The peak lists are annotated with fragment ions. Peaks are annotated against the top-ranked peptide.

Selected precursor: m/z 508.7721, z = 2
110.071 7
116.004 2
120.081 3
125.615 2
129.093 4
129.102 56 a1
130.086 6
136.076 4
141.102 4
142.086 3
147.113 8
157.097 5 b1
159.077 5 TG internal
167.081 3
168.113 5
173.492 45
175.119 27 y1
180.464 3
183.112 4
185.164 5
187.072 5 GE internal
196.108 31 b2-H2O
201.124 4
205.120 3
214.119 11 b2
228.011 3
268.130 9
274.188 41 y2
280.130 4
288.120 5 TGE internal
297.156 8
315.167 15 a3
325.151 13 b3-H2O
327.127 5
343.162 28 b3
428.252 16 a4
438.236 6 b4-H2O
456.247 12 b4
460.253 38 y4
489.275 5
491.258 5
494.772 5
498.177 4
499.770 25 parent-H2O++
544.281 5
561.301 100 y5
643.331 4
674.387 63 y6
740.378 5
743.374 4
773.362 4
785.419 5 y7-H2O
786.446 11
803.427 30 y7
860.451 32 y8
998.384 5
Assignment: [+27.9949]-KGEITGEVR [0.75]; alternatively [+27.9949]-KGELTGEVR [0.10]; alternatively K[+27.9949]GEITGEVR [0.05]

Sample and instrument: Species of origin: Homo sapiens. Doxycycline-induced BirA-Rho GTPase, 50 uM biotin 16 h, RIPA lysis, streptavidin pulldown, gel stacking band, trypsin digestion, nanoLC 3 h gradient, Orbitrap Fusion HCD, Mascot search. The sample: material: immortalized podocytes, streptavidin pulldown. Proteins were subjected to digestion with trypsin. Note that the instrument was Orbitrap Fusion.